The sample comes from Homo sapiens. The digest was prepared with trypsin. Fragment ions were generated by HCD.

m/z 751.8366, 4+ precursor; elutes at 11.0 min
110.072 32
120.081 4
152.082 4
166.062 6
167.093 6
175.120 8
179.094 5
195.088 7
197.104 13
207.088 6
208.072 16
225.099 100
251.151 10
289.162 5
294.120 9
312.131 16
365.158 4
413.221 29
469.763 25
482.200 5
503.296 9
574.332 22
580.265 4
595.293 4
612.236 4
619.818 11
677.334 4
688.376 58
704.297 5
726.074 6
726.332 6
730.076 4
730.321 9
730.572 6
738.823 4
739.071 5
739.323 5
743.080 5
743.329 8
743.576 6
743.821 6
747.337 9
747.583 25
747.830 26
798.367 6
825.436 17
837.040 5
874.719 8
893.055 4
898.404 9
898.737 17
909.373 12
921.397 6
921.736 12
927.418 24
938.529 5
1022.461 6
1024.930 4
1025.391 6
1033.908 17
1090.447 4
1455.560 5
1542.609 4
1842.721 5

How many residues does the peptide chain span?
Residues: 27.

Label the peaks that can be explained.
mz,ion
175.12,y1
503.30,y4
574.33,y5
688.38,y6
825.44,y7
413.22,y7^2
938.53,y8
469.76,y8^2
619.82,y12^2
677.33,y13^2
726.33,y19^3
798.37,y21^3
874.72,y23^3
898.40,y24^3
927.42,y25^3
730.08,y26^4
225.10,b2
312.13,b3
612.24,b6
704.30,b12^2
1033.91,b19^2
1090.45,b20^2
207.09,b2-18
294.12,b3-18
365.16,b4-18
1025.39,b19-17^2
197.10,a2
747.34,precursor-18^4
747.58,precursor-17^4
251.15,int. LH
110.07,imm(H)
120.08,imm(F)
730.32,y26^4+i
730.57,y26^4+2i
747.83,precursor-17^4+i
898.74,y24^3+i

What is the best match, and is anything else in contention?
SHSANDSEEFFREDDGGADLHNATNLR (prob. 99%)